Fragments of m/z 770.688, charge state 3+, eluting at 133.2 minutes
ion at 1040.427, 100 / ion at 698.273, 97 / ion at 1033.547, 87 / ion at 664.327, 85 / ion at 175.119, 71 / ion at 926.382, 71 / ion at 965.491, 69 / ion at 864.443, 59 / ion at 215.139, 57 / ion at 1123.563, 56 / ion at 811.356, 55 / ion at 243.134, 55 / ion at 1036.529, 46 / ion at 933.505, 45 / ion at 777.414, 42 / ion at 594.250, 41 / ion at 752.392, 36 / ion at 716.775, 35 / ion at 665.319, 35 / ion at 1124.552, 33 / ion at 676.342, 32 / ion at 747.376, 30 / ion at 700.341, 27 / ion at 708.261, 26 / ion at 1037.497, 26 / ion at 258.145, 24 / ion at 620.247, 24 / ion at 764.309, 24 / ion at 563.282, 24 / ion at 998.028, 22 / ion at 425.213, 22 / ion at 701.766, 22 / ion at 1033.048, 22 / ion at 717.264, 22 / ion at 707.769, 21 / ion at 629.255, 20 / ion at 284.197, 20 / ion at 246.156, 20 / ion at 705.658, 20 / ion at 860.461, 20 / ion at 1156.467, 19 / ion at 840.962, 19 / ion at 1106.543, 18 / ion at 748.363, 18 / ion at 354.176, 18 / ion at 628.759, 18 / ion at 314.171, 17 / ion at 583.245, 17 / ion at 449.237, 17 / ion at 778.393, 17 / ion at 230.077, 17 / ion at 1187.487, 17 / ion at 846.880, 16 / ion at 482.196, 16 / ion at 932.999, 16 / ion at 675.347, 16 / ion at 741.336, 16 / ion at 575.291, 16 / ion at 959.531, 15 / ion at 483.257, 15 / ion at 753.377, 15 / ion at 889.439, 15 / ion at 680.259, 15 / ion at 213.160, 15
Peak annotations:
215.139 → int. IT
230.077 → int. DN
449.237 → y4+
482.196 → b4+
483.257 → y9++
563.282 → y5+
583.245 → b5+
594.250 → b10++
628.759 → b11-H2O++
629.255 → b11-NH3++
664.327 → y6+
680.259 → b6-H2O+
698.273 → b6+
741.336 → y14-H2O++
777.414 → y7+
811.356 → b7+
864.443 → y8+
926.382 → b8+
965.491 → y9+
1036.529 → y10+
1040.427 → b9+
1106.543 → y11-NH3+
1123.563 → y11+
1187.487 → b10+
Likeliest peptide: H[Carbamidomethyl]TDATDIDNFSATSITNNSTK (weak, 40%); or HTD[Carbamidomethyl]ATDIDNFSATSITNNSTK (very weak, 15%); or [Carbamidomethyl]-HTDATDIDNFSATSITNNSTK (very weak, 10%); or none of these (very weak, 35%)
Localization is not certain.
Neutral mass: 2309.042 Da

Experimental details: Experimental condition: organism: Synechococcus; treatment: cyanophage infection. Proteins were cut into peptides with trypsin. Data were collected with HCD fragmentation on Q Exactive.